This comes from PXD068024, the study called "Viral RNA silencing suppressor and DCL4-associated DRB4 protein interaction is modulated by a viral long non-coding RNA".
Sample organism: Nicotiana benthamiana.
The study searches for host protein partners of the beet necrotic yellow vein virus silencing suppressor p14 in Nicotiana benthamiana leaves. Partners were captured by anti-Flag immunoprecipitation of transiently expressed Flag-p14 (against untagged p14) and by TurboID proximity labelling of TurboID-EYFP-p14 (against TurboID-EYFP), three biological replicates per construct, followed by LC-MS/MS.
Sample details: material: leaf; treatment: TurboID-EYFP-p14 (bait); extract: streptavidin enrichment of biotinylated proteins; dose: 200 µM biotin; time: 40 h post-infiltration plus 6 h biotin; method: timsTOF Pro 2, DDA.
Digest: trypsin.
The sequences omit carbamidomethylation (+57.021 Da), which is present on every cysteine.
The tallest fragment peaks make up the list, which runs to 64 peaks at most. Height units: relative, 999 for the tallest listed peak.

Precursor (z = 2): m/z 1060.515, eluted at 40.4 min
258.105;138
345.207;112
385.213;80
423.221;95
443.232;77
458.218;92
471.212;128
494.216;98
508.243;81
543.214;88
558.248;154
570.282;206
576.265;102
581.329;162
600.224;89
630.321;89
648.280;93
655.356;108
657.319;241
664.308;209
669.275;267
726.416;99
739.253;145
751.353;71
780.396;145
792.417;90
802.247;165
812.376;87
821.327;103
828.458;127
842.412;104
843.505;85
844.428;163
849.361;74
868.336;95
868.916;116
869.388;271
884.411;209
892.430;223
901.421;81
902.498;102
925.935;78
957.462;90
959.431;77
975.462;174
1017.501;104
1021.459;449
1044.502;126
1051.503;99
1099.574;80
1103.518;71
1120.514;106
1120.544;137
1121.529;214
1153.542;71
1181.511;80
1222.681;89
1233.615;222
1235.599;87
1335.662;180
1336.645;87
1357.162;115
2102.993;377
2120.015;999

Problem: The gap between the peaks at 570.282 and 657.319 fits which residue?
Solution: The gap amounts to 87.037; the matching residue is serine (S) at residue mass 87.032.

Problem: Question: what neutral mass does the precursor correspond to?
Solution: Neutral mass = 2 × (m/z − 1.00728) = 2119.015 Da.

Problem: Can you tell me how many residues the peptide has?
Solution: Length: 19 residues.

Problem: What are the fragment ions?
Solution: 385.213: b4, 570.282: b6, 657.319: b7, 664.308: y5, 869.388: b9-H2O, 892.430: y7, 925.935: y16++, 957.462: y8-CH4SO, 975.462: y17++, 1021.459: y8, 1051.503: precursor-H2O++, 1099.574: b11, 1103.518: y9-NH3, 1120.544: y9, 1233.615: y10, 2120.015: precursor

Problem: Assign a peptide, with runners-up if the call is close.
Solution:
- VAVDGQSETIVEDIENM[+15.9949]VR (confidence 0.99)

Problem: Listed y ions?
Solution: y5, y7, y8, y9, y10, y16 and y17.